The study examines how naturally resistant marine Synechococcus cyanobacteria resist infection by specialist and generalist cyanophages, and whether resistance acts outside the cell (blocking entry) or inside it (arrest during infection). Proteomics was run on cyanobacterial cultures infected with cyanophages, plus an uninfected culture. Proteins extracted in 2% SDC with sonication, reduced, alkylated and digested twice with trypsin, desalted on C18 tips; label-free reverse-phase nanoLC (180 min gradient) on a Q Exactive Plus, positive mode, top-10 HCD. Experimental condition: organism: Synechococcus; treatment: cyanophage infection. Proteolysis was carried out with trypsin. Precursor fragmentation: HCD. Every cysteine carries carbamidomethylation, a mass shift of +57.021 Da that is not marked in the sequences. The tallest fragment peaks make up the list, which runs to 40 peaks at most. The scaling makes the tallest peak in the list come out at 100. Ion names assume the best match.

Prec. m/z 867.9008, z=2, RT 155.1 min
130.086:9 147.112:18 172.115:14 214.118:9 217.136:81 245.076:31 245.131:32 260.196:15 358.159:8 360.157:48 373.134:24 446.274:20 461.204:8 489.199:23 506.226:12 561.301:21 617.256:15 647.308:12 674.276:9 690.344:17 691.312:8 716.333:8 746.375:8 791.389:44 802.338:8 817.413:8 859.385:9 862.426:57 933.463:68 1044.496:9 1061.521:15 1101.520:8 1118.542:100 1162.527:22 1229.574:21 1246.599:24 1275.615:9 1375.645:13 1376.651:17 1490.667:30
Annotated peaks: {"1118.542": "y10", "217.136": "a2", "933.463": "y8", "862.426": "y7", "360.157": "b3", "791.389": "y6", "245.131": "b2", "245.076": "internal-DE", "1490.667": "y13", "1246.599": "y11", "373.134": "internal-DEQ", "489.199": "b4", "1229.574": "y11-NH3", "561.301": "y4", "446.274": "y3", "147.112": "y1", "690.344": "y5", "1376.651": "y12 iso1", "1061.521": "y9", "260.196": "y2", "617.256": "b5", "1375.645": "y12", "674.276": "b6", "859.385": "precursor-NH3^2", "1044.496": "y9-NH3", "130.086": "y1-NH3", "461.204": "a4", "802.338": "b7", "1101.520": "y10-NH3", "358.159": "internal-LDE"}
Best match: MLDEQGQAATEDWIK
Posterior probability: 0.99
Modified residues: none | Chemical formula: C74H115N19O27S | Theoretical neutral mass: 1733.7931 Da | Precursor error: -3.5 ppm | Share of listed intensity explained: 88% | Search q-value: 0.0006 | Order taken from the database: M1-L2